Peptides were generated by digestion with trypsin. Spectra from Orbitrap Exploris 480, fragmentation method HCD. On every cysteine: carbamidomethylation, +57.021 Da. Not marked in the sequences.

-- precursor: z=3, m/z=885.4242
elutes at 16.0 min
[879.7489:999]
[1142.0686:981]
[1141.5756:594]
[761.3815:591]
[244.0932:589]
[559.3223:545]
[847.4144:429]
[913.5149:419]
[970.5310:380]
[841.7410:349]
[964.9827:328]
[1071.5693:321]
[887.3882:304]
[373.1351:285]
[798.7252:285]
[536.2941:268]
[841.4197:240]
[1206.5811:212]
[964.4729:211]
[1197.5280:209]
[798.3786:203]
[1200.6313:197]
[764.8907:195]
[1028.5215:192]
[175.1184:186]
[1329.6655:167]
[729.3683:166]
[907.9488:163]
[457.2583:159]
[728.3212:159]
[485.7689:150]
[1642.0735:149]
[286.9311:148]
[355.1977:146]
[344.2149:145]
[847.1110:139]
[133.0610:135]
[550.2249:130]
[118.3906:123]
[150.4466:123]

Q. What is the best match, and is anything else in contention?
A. DQEPEKDGQVAQEETGPEKPSVTR
Est. probability: 99%

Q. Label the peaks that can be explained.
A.
175.1184 y1
559.3223 y5
344.2149 y6 2+
913.5149 y8
457.2583 y8 2+
970.5310 y9
485.7689 y9 2+
1071.5693 y10
536.2941 y10 2+
1200.6313 y11
1329.6655 y12
729.3683 y13 2+
764.8907 y14 2+
964.4729 y18 2+
1028.5215 y19 2+
1141.5756 y21 2+
761.3815 y21 3+
244.0932 b2
373.1351 b3
1197.5280 b11
879.7489 precursor-NH3 3+
355.1977 int PEK
964.9827 y18 2+ isotope
1142.0686 y21 2+ isotope